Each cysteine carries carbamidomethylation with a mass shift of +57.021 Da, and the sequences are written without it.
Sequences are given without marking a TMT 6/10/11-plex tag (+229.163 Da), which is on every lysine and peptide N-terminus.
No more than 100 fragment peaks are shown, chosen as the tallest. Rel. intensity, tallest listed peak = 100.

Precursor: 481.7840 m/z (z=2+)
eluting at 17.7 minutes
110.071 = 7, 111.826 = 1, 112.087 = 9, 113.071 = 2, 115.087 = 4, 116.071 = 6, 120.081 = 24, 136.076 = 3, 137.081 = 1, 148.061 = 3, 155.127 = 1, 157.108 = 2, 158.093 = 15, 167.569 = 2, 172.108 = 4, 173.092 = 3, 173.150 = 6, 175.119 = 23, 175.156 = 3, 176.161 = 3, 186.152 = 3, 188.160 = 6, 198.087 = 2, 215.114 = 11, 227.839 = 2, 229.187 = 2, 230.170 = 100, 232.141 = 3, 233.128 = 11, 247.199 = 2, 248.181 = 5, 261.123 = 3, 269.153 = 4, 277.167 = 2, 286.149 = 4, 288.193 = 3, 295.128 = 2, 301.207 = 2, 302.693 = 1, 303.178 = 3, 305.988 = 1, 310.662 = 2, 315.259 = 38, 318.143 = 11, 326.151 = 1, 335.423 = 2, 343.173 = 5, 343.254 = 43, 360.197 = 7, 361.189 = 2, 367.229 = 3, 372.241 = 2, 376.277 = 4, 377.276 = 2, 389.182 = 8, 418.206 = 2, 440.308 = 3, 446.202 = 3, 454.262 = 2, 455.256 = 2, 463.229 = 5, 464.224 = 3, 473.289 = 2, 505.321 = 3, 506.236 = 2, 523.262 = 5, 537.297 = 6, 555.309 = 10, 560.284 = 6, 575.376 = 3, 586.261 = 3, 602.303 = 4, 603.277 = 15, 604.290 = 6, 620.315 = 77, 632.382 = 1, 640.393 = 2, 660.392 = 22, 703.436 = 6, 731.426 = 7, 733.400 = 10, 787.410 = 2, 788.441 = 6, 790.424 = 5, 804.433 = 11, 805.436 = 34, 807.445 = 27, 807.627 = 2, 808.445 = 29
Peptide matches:
1. LPYGAGR	confident, 99%
Modifications: only the fixed ones; Mass error: -1.4 ppm; Backbone bonds with an ion: 6 of 6; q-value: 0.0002; From protein: Secretogranin-2 (SCG2, P13521); Protein positions: 466-472; Taxon: Homo sapiens; Observed mass: 961.553 Da; Order taken from the database: none
Fragment matches:
y1: 175.119
y2: 232.141
y3: 303.178
y4: 360.197
y5: 523.262
y6: 620.315
y6^2+: 310.662
b1: 343.254
b2: 440.308
b4: 660.392
b5: 731.426
y1-H2O: 157.108
y1-NH3: 158.093
y2-NH3: 215.114
y3-NH3: 286.149
y4-NH3: 343.173
y5-NH3: 506.236
a1: 315.259
a3: 575.376
a5: 703.436
int. PYG: 318.143
int. PYGA: 389.182
int. PYGAG: 446.202
imm. R-NH3: 112.087
imm. Y: 136.076
intact tag: 230.170

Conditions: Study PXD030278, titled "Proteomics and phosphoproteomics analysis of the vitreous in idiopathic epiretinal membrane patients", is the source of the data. The biological material was derived from Homo sapiens. Sample conditions: material: vitreous humor. The enzyme used for digestion was trypsin. For these measurements the instrument was Orbitrap Exploris 480 and fragmentation was done by HCD.